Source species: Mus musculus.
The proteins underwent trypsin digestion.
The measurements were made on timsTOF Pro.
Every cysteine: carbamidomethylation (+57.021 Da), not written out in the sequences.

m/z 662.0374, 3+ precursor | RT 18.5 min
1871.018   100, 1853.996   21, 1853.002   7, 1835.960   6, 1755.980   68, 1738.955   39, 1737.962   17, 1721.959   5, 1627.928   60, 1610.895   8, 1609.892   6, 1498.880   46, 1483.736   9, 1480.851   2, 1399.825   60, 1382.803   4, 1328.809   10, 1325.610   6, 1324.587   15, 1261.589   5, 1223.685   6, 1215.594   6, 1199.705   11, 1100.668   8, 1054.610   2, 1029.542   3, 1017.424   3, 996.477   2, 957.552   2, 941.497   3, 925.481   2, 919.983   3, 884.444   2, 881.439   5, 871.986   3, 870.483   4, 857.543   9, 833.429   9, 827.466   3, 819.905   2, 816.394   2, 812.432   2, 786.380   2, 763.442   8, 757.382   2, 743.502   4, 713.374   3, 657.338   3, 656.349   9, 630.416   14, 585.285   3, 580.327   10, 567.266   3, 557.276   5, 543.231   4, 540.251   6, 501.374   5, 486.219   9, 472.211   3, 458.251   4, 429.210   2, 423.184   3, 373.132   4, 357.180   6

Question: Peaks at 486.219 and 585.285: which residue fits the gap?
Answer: The residue mass of valine (V) is 99.068, which matches the gap of 99.066.

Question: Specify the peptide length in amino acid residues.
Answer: Residues: 17.

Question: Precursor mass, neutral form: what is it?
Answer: Applying (m/z − 1.00728) × 3 yields 1983.090 Da.

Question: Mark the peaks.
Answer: 501.374 (y4); 630.416 (y5 +E); 743.502 (y6 +I); 857.543 (y7 +N); 1100.668 (y9 +DK); 1399.825 (y12 +AEV); 1498.880 (y13 +V); 1627.928 (y14 +E); 1755.980 (y15 +Q); 1871.018 (y16 +D); 357.180 (b3 +LDQ); 486.219 (b4 +E); 585.285 (b5 +V); 884.444 (b8 +AEV); 1483.736 (b13); 1382.803 (y12-NH3); 1480.851 (y13-H2O); 1609.892 (y14-H2O); 1610.895 (y14-NH3); 1737.962 (y15-H2O); 1738.955 (y15-NH3); 1853.002 (y16-H2O); 1853.996 (y16-NH3); 567.266 (b5-H2O); 656.349 (p-NH3³⁺); 373.132 (int. DQE)

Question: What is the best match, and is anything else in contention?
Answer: LDQEVAEVDKNIELLKK
Confidence: 0.99

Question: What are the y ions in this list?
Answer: y4, y5, y6, y7, y9, y12, y13, y14, y15 and y16.